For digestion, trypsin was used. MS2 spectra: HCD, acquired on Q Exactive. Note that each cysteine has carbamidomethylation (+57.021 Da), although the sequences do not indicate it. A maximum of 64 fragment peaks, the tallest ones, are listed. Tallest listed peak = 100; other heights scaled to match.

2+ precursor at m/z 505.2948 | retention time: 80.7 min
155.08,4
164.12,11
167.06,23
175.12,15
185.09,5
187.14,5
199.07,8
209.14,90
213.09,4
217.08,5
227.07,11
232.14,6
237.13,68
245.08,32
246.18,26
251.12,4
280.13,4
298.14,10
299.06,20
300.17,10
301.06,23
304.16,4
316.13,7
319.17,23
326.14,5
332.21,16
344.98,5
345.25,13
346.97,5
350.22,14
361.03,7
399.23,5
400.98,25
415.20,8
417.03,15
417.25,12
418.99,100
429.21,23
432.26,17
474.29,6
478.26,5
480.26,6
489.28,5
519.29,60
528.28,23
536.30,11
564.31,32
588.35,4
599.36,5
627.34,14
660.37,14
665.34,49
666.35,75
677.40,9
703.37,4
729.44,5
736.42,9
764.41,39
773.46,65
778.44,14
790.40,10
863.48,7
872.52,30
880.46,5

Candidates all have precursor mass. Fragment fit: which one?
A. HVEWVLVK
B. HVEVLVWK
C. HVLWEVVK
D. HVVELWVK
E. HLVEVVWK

C. Ion matches (b and y): 6 for A, 6 for B, 12 for C, 7 for D and 6 for E.

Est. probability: 99%
Assigned peaks: 246.18 y2, 345.25 y3, 474.29 y4, 660.37 y5, 773.46 y6, 872.52 y7, 237.13 b2, 350.22 b3, 536.30 b4, 665.34 b5, 764.41 b6, 863.48 b7, 332.21 b3-H2O, 209.14 a2, 736.42 a6, 415.20 int(WEV), 429.21 int(LWE), 528.28 int(VLWE)